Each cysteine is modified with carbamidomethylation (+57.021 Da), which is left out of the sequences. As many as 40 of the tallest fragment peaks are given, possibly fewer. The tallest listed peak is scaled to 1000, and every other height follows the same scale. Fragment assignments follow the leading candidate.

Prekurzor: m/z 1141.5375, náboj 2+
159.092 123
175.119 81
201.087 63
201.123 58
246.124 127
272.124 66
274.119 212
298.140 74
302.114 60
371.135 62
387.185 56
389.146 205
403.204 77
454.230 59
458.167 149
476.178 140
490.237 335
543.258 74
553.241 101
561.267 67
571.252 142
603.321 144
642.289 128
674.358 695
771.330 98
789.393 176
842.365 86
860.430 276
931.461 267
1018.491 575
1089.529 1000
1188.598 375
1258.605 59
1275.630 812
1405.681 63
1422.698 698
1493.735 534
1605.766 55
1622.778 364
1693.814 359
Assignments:
mz,ion
175.119,y1 +R
403.204,y3 +NN
490.237,y4 +S
603.321,y5 +L
674.358,y6 +A
789.393,y7 +D
860.430,y8 +A
931.461,y9 +A
1018.491,y10 +S
1089.529,y11 +A
1188.598,y12 +V
1275.630,y13 +S
1422.698,y14 +F
1493.735,y15 +A
1622.778,y16 +E
1693.814,y17 +A
274.119,b2 +SW
389.146,b3 +D
476.178,b4 +S
1258.605,y13-NH3
1405.681,y14-NH3
371.135,b3-H2O
458.167,b4-H2O
571.252,b5-H2O
642.289,b6-H2O
771.330,b7-H2O
842.365,b8-H2O
246.124,a2
201.087,internal-AE
201.123,internal-SL
272.124,internal-AEA
302.114,internal-WD
387.185,internal-DSLA
159.092,imm(W)
Proposed sequence: SWDSLAEAFSVASAADALSNNR
Match confidence: 0.99
Other contenders: -
PTMs: none
Elemental formula: C97H148N28O36
Backbone bonds with an ion: 19 of 21
Protein's organism: Dicentrarchus labrax
Neutral mass: 2281.060 Da
Order not fixed by the main ion series: S1-W2

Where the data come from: Organism of origin: Dicentrarchus labrax. Protein digestion was performed with trypsin. Instrument for these spectra: Q Exactive.